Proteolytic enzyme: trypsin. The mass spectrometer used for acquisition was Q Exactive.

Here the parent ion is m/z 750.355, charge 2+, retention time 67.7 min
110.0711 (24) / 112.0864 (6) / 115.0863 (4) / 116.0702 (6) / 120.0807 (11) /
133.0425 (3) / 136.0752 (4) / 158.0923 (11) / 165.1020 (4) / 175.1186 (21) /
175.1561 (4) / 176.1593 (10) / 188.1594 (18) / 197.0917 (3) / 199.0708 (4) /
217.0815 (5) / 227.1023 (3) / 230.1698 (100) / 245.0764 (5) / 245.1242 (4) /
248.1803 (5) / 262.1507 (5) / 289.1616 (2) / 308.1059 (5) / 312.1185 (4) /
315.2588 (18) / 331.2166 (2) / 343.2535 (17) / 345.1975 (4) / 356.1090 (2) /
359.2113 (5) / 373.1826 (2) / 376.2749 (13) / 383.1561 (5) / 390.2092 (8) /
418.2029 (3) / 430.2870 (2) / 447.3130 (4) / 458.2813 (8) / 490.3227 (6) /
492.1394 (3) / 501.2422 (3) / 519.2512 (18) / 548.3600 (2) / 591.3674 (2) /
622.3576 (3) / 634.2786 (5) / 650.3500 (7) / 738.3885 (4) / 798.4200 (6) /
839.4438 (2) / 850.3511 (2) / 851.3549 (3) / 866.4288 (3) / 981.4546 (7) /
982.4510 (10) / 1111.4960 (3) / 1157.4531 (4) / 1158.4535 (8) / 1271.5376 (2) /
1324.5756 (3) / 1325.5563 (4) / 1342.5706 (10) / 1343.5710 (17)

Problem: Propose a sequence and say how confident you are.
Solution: (+229.16)-IFC(+57.02)SEDEQSR
P(correct): 99%

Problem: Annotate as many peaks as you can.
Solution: immonium R-NH3 = 112.0864; immonium F = 120.0807; immonium C(cam) = 133.0425; y1-NH3 = 158.0923; y1 = 175.1186; cleaved tag = 230.1698; y2-NH3 = 245.1242; y2 = 262.1507; a1 = 315.2588; b1 = 343.2535; y3-NH3 = 373.1826; y3 = 390.2092; b2 = 490.3227; internal C(+57.02)SED = 492.1394; y4-H2O = 501.2422; y4 = 519.2512; a3 = 622.3576; y5 = 634.2786; b3 = 650.3500; y7 = 850.3511; b5 = 866.4288; b6 = 981.4546; y9 = 1157.4531

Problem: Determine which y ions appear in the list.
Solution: y1, y2, y3, y4, y5, y7 and y9.

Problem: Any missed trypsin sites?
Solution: There are none.